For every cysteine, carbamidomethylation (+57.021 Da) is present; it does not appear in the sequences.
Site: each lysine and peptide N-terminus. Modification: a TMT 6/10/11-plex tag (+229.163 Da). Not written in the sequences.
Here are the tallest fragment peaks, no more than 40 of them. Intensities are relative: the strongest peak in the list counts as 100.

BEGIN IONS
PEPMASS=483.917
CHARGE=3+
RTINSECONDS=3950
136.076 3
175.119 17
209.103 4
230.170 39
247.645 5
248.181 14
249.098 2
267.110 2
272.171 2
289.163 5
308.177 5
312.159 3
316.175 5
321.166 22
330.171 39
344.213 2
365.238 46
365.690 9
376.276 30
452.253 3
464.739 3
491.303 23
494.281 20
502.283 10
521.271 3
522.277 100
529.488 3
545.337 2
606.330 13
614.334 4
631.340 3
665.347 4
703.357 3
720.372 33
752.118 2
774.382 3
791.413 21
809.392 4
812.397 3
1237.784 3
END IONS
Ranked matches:
- YEHANDDK (near certain, 99%)
PTMs: only the fixed ones
Elemental formula: C57[13C]8H98N14[15N]2O21
Bond coverage: 6 of 7
From protein: Pyridoxal-dependent decarboxylase domain-containing protein 1 (PDXDC1, Q6P996)
Protein positions: 525-532
Order taken from the database: Y1-E2
What each peak is:
522.277 b2
365.238 a1
330.171 b3 2+
230.170 intact tag
720.372 y4
376.276 y1
491.303 y2
321.166 b3-H2O 2+
791.413 y5
494.281 a2
606.330 y3
365.690 b4 2+
209.103 int. HA
774.382 y5-NH3
464.739 y6 2+
136.076 immonium Y
631.340 a3
267.110 int. EH
249.098 int. EH-H2O

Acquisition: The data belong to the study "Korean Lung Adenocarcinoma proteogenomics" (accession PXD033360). Organism of origin: Homo sapiens. Sample details: material: lung tissue; clinical group: never-smoker lung adenocarcinoma without EGFR or ALK alteration; extract: tryptic peptides, high-pH reversed-phase fraction, global proteome; fraction: 23. Proteins were cut into peptides with trypsin. Peptides were fragmented with HCD and the spectra were recorded on Q Exactive.